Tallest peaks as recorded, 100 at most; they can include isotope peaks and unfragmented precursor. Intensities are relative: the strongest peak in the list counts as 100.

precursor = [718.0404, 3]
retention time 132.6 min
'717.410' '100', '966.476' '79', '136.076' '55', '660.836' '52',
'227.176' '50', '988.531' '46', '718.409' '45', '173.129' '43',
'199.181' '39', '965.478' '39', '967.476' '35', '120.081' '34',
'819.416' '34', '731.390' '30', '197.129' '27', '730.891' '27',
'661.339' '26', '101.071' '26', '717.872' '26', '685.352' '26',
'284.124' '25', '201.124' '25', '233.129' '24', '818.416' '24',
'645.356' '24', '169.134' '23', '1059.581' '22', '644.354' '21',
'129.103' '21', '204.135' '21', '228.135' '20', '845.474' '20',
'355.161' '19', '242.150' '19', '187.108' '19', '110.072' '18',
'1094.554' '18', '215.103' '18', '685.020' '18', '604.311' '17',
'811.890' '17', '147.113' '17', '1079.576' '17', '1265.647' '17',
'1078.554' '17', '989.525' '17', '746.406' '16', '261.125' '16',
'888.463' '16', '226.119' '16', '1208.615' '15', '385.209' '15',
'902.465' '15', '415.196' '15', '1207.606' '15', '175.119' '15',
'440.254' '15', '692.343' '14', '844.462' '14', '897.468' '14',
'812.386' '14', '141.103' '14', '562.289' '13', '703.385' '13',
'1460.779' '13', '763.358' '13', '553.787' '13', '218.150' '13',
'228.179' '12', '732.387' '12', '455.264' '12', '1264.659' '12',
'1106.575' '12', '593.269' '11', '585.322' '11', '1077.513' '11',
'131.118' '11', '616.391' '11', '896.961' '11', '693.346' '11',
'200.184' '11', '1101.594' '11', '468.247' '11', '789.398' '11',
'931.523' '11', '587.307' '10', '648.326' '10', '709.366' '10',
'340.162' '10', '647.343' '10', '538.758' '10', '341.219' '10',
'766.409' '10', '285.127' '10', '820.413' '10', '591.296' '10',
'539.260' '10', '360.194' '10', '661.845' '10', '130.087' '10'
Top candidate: VPYFNAPVYLDNK[Carbamidomethyl]EQIGK
P(correct): 65%
Runners-up: VPYFNAPVYLDNKE[Carbamidomethyl]QIGK (confidence 5%); something else (confidence 30%)
Same sequence; the site is what is uncertain.
Observed mass: 2151.099 Da
Fragment ions (best match): 147.113 [y1]; 204.135 [y2]; 1101.594 [y9]; 1264.659 [y10]; 1460.779 [y12]; 730.891 [y12 2+]; 766.409 [y13 2+]; 896.961 [y15 2+]; 685.020 [y17 3+]; 197.129 [b2]; 360.194 [b3]; 692.343 [b6]; 789.398 [b7]; 888.463 [b8]; 129.103 [y1-H2O]; 130.087 [y1-NH3]; 187.108 [y2-NH3]; 966.476 [b16-NH3 2+]; 169.134 [a2]; 415.196 [int DNK[Carbamidomethyl]]; 593.269 [int PYFNA]; 101.071 [imm(Q)]; 120.081 [imm(F)]; 136.076 [imm(Y)]; 685.352 [y17 3+ isotope]; 693.346 [b6 isotope]; 731.390 [y12 2+ isotope]; 897.468 [y15 2+ isotope]

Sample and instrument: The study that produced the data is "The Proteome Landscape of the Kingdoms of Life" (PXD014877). Recorded for this sample: organism: Gallus gallus; fraction: high-pH fraction 7. Protein cleavage by trypsin. Recorded with HCD fragmentation (instrument: Q Exactive).